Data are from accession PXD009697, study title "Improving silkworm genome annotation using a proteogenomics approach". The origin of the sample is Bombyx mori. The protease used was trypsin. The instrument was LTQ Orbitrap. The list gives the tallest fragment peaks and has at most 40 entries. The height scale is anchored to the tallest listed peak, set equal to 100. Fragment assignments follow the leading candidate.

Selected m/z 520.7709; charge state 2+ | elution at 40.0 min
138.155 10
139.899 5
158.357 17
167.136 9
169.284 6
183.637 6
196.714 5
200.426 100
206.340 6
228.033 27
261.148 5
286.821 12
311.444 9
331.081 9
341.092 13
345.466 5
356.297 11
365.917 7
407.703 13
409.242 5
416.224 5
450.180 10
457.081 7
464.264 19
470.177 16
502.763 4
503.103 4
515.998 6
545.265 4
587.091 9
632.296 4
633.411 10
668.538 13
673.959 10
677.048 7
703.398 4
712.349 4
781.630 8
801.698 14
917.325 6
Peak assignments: 416.224 = y4, 545.265 = y5 +E, 632.296 = y6 +S, 409.242 = b4, 712.349 = b7 +SES
Interpretation: (-17.03)-QLIASESPGR [high]
PTMs: cyclisation to pyroglutamate on the N-terminus; Elemental formula: C44H73N13O16; Calculated monoisotopic mass: 1039.5298 Da; Mass error: -2.5 ppm; Explained intensity: 5%; Backbone bonds with an ion: 4 of 9; From protein: Peptidoglycan recognition protein (Q9XTN0); Position in protein: 165-174; Species: Bombyx mori; Observed mass: 1039.527 Da; Order not shown by the fragments: Q1-A4, P8-R10